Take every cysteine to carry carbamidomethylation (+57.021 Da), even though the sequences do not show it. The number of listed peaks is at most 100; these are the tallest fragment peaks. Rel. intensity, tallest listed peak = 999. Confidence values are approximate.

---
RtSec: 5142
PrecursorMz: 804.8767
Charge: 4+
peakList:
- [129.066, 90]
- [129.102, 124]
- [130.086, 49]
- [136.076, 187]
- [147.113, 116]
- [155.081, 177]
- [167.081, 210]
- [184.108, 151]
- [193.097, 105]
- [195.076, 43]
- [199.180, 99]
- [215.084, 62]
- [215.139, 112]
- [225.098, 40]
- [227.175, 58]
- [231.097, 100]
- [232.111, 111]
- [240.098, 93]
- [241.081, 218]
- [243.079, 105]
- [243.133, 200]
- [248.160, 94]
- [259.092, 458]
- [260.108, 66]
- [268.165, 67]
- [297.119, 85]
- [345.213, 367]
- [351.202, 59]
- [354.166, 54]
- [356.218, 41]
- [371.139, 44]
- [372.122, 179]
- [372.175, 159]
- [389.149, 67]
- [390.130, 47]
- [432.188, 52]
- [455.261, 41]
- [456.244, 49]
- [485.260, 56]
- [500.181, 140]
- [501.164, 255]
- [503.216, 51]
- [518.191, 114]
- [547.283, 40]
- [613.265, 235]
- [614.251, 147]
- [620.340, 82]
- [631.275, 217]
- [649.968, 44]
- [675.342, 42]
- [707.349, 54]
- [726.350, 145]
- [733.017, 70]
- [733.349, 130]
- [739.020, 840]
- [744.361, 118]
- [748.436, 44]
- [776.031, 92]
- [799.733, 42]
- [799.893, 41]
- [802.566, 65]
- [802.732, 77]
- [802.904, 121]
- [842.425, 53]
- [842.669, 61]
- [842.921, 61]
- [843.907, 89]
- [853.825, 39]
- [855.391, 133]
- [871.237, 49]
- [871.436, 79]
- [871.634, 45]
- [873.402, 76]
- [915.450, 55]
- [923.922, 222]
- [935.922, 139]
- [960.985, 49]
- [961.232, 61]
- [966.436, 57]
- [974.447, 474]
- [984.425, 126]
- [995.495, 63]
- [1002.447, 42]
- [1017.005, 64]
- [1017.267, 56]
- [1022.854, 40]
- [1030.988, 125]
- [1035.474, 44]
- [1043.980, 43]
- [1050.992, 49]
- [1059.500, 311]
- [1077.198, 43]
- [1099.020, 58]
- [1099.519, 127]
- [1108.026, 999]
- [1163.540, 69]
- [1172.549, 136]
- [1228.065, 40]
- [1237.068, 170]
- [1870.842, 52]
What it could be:
1) QMEELIEEPGLTCCICREGYKFQPTK [confident, 99%]
Formula: C137H218N36O45S4; Calculated monoisotopic mass: 3215.4760 Da; Explained intensity: 76%; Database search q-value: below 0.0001; Neutral mass: 3215.478 Da
Peak assignments: 129.102 y1-H2O+ | 130.086 y1-NH3+ | 136.076 Imm-Y | 147.113 y1+ | 155.081 internal PG | 199.180 internal LI-CO | 215.139 internal LT | 227.175 internal LI | 231.097 internal EE-CO | 232.111 a2+ | 241.081 internal EE-H2O | 243.079 b2-NH3+ | 243.133 internal EL | 248.160 y2+ | 259.092 internal EE | 260.108 b2+ | 268.165 internal PGL | 345.213 y3+ | 354.166 internal EEL-H2O | 356.218 internal ELI | 371.139 b3-H2O+ | 372.122 b3-NH3+ | 372.175 internal EEL | 389.149 b3+ | 390.130 internal MEE | 432.188 internal GLTC | 455.261 y4-H2O+ | 485.260 internal EELI | 500.181 b4-H2O+ | 501.164 b4-NH3+ | 503.216 internal MEEL | 518.191 b4+ | 613.265 b5-H2O+ | 614.251 b5-NH3+ | 620.340 y5+ | 631.275 b5+ | 649.968 y15+++ | 707.349 y11++ | 726.350 b6-H2O+ | 739.020 y18+++ | 744.361 b6+ | 748.436 y6+ | 843.907 y13++ | 855.391 b7-H2O+ | 873.402 b7+ | 923.922 y14++ | 974.447 y15++ | 984.425 b8-H2O+ | 1002.447 b8+ | 1030.988 y16++ | 1050.992 y17-NH3++ | 1059.500 y17++ | 1099.020 y18-H2O++ | 1099.519 y18-H2O++ M+1 | 1108.026 y18++ | 1163.540 y19-H2O++ | 1172.549 y19++ | 1228.065 y20-H2O++ | 1237.068 y20++

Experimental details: Proteolytic enzyme: trypsin. Measured on Orbitrap Exploris 480 (HCD).